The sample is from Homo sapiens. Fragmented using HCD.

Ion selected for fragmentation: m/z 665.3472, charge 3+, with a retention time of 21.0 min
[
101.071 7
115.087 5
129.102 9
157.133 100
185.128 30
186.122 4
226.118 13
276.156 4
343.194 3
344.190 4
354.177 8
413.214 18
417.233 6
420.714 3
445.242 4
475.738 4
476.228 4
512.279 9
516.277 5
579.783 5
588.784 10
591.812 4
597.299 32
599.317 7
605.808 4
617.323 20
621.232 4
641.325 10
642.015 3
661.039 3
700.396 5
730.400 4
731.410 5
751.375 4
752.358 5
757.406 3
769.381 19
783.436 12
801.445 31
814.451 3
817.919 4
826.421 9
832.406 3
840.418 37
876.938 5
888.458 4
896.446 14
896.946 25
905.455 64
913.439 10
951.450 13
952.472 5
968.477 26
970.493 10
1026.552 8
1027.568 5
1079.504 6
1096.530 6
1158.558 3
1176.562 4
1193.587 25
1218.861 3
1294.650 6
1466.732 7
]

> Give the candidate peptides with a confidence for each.
#1 AIGTGKTATPQQAQEVHEK (confidence 99%)

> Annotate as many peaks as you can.
157.13 a2, 905.46 y17(2+), 840.42 y7, 597.30 y10(2+), 801.45 b9, 185.13 b2, 968.48 y8, 896.95 y17-17(2+), 1193.59 y10, 769.38 y6, 413.21 y3, 896.45 y17-18(2+), 951.45 y8-17, 226.12 internal-PQ, 783.44 b9-18, 641.33 y5, 588.78 y10-17(2+), 826.42 y15(2+), 129.10 y1-18, 512.28 y4, 1026.55 b11, 354.18 internal-PQQ, 101.07 immonium Q, 1466.73 y13, 1079.50 y9-17, 1294.65 y11, 1096.53 y9, 700.40 b8, 876.94 y16(2+), 752.36 y6-17, 186.12 internal-GK, 476.23 y8-17(2+), 276.16 y2, 1176.56 y10-17, 344.19 internal-GTGK, 475.74 y8-18(2+), 817.92 y15-17(2+), 751.38 y6-18, 420.71 y7(2+), 343.19 b4

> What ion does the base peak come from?
It is a2 at m/z 157.133: the first 2 residues (AI), charge 1+, minus CO.

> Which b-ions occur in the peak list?
b2, b4, b8, b9 and b11.

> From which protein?
Triosephosphate isomerase (TPI1, P60174), residues 170 to 188.

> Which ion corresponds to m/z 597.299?
m/z 597.299 is identified as y10(2+), representing the last 10 residues (PQQAQEVHEK), charge 2+.